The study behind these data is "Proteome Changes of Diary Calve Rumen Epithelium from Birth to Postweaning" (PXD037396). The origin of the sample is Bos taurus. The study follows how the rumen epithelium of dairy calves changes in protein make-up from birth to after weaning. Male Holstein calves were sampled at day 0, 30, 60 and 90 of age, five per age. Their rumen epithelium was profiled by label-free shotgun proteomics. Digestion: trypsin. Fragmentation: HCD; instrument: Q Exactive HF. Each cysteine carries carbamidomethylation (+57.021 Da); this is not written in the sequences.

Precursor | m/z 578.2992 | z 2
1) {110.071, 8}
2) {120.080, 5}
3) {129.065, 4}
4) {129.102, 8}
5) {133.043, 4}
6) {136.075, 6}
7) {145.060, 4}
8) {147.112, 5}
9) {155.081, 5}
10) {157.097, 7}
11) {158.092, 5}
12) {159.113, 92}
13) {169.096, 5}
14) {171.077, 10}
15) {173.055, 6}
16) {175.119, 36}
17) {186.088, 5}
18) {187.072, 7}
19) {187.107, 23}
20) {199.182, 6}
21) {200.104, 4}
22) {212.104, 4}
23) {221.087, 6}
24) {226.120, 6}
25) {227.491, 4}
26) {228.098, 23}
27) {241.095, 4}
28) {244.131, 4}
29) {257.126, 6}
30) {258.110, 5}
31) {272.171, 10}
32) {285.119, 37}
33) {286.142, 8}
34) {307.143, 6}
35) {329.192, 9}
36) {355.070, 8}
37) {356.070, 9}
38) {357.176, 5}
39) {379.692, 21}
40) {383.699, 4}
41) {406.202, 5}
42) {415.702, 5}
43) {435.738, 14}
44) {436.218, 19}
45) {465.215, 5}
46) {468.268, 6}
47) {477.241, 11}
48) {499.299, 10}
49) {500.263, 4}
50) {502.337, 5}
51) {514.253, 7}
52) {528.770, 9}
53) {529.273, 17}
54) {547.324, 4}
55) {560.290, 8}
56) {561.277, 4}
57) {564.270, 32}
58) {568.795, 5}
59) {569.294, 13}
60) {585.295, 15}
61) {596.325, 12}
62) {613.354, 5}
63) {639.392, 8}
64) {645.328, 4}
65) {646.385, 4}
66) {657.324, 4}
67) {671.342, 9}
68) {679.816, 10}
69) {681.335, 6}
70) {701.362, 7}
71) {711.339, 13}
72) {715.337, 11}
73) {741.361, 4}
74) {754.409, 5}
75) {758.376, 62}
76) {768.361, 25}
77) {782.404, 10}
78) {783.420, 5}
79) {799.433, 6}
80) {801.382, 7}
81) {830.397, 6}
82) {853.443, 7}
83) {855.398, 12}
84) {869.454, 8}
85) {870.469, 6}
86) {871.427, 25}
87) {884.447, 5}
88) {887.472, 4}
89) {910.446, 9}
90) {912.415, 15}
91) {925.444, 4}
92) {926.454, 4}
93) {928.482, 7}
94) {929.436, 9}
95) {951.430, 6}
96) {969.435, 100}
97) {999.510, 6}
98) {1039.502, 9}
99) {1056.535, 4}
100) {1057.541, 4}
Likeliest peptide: VGEAWQGRPR
How sure: highly likely
Could also be: none in contention
Bonds covered: 7 of 9; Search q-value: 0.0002; Protein match: Zinc finger protein 185 with LIM domain (ZNF185, A0A3Q1MPD6); Location: 417-426; Observed mass: 1154.584 Da
Fragment ions: a2 at 129.102, b2 at 157.097, y1-17 at 158.092, y1 at 175.119, y2 at 272.171, b3 at 286.142, b4 at 357.176, y7^2+ at 435.738, y4-17 at 468.268, y8^2+ at 500.263, y9^2+ at 528.770, p-18^2+ at 569.294, y5-17 at 596.325, y5 at 613.354, y6-17 at 782.404, y6 at 799.433, y7-17 at 853.443, y7 at 870.469, b8 at 884.447, y8 at 999.510, y9-17 at 1039.502, y9 at 1056.535, y9 isotope at 1057.541